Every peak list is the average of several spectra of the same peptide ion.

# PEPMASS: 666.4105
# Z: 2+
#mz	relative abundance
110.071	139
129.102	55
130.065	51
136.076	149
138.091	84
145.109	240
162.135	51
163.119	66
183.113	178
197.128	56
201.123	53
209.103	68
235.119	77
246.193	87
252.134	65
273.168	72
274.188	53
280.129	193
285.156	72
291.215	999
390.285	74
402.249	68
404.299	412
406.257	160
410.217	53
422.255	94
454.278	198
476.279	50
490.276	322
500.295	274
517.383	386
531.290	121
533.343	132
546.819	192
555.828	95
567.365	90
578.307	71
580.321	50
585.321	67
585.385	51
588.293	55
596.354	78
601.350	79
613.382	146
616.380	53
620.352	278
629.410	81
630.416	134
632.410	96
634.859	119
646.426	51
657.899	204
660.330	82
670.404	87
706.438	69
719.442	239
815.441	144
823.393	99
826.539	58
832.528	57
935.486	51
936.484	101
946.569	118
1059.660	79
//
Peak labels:
291.215	y1 +K[iTRAQ4plex]
404.299	y2 +L
517.383	y3 +L
632.410	y4 +D
719.442	y5 +S
832.528	y6 +I
946.569	y7 +N
1059.660	y8 +I
273.168	b1 +[iTRAQ4plex]-Q
500.295	b3 +IN
613.382	b4 +I
815.441	b6 +SD
274.188	y1-NH3
596.354	b4-NH3
585.385	a4
657.899	precursor-NH3^2+
183.113	internal-IS-H2O
201.123	internal-IS
145.109	intact tag
First choice: [iTRAQ4plex]-QINISDLLK[iTRAQ4plex]
Assignment confidence: 99%
Theoretical neutral mass: 1330.8064 Da
Intensity explained: 47%
Backbone bonds with an ion: 8 of 8
Stretches of unproven order: none

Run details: Source organism: Plasmodium falciparum. Fragmentation was done with HCD.